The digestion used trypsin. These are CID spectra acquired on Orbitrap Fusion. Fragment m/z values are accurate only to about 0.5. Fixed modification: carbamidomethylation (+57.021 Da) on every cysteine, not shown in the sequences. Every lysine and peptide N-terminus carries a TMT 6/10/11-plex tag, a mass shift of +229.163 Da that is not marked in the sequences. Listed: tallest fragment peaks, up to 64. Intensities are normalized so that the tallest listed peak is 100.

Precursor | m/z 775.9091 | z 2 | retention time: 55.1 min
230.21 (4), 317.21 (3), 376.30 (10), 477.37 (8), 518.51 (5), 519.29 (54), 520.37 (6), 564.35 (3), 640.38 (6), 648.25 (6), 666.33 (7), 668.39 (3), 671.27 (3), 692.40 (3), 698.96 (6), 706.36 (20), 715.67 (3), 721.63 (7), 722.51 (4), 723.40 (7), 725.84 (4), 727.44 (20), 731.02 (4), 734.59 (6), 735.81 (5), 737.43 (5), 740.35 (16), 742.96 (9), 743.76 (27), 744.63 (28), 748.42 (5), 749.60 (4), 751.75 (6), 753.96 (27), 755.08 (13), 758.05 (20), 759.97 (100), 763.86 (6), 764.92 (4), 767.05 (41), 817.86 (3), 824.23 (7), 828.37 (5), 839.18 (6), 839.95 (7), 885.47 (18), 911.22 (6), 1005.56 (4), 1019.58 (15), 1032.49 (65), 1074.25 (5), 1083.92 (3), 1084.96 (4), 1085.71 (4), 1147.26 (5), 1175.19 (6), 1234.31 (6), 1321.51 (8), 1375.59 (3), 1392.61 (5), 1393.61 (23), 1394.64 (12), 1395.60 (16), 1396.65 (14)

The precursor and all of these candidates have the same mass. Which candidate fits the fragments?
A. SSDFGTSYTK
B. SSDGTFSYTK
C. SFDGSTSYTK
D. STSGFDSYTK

Candidate A. Matched fragment ions of the b and y series: 17 for A, 13 for B, 12 for C and 10 for D.

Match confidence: 99%
Explained peaks: 317.21: b1; 376.30: y1 or a2; 477.37: y2; 519.29: b3; 520.37: b3 iso1; 640.38: y3; 648.25: b4-H2O; 666.33: b4; 706.36: b5-NH3; 723.40: b5; 727.44: y4; 767.05: prec-H2O++; 828.37: y5; 885.47: y6; 1032.49: y7